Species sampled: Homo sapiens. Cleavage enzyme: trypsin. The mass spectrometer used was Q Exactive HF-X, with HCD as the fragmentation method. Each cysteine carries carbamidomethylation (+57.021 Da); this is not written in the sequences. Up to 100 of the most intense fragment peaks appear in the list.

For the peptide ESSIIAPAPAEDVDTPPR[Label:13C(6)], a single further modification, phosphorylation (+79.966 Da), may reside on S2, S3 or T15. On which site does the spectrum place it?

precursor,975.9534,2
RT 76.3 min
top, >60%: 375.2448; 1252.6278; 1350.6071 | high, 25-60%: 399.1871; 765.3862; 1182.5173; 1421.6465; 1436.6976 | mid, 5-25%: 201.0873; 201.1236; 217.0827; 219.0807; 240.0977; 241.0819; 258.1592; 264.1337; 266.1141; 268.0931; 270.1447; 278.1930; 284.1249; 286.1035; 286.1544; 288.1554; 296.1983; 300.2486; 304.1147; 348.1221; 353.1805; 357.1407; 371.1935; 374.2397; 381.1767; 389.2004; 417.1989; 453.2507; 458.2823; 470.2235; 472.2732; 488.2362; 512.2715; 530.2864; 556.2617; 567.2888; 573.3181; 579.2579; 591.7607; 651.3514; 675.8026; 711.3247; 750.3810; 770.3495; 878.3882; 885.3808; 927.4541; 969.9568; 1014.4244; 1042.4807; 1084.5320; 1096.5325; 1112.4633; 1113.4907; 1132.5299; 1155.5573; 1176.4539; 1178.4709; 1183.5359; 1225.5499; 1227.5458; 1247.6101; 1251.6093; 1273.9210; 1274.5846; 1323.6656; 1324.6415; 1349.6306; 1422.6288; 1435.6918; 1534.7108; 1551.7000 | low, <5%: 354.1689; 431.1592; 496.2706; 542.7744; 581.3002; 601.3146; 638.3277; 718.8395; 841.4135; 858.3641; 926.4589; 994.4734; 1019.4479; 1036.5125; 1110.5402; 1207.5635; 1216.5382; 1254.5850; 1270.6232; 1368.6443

It sits on T15: ESSIIAPAPAEDVDT[Phospho]PPR[Label:13C(6)]. A modification at T15 accounts for y10 at 1182.5173, y12 at 1350.6071 and y13 at 1421.6465, whereas one at S3 does not. Localization to T15 is in line with y10 at 1182.5173, y12 at 1350.6071 and y13 at 1421.6465; localization to S2 is not.

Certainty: probable, 90%
Peak annotations: y2 (278.1930) | y3 (375.2448) | y4 (556.2617) | y6 (770.3495) | y7 (885.3808) | y8 (1014.4244) | y10 (1182.5173) | y10^2 (591.7607) | y12 (1350.6071) | y12^2 (675.8026) | y13 (1421.6465) | y13^2 (711.3247) | y14 (1534.7108) | b2 (217.0827) | b3 (304.1147) | b4 (417.1989) | b5 (530.2864) | b6 (601.3146) | y4-H3PO4 (458.2823) | y10-H3PO4 (1084.5320) | y10-H3PO4^2 (542.7744) | y12-H3PO4 (1252.6278) | y13-H3PO4 (1323.6656) | b3-H2O (286.1035) | b4-H2O (399.1871) | b5-H2O (512.2715) | internal AE (201.0873) | internal SI (201.1236) | internal SSI-H2O (270.1447) | internal SSI (288.1554)